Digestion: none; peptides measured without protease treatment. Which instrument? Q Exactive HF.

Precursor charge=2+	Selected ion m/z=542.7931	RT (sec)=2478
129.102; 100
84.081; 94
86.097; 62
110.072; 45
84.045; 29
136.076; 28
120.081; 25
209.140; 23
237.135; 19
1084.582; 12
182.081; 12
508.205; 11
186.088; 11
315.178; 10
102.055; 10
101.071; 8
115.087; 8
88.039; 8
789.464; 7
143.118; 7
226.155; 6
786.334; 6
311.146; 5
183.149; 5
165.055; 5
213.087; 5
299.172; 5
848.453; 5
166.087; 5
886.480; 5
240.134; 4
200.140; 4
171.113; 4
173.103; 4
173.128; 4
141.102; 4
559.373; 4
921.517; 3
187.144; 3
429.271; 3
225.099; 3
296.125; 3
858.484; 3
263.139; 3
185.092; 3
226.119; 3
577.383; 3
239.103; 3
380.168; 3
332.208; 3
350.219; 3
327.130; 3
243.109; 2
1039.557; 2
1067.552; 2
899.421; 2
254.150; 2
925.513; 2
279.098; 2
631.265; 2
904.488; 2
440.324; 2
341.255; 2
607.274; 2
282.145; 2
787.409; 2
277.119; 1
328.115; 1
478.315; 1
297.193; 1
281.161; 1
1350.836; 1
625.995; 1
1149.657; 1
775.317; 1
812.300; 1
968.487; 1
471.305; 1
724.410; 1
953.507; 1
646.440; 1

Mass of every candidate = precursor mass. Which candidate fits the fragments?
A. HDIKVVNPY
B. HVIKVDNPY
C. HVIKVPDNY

Answer: C (HVIKVPDNY). The number of matched b and y ions is 1 for A, 8 for B and 10 for C.

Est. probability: 0.99
Fragment assignments:
84.081	Imm-K-NH3
86.097	Imm-L/I
88.039	Imm-D
110.072	Imm-H
136.076	Imm-Y
182.081	y1
209.140	a2
237.135	b2
279.098	y2-NH3
296.125	y2
327.130	internal PDN
332.208	b3-H2O
341.255	internal VIK
350.219	b3
440.324	internal VIKV
478.315	b4
508.205	y4
559.373	b5-H2O
577.383	b5
607.274	y5
789.464	b7
848.453	y7
886.480	b8-NH3
1084.582	parent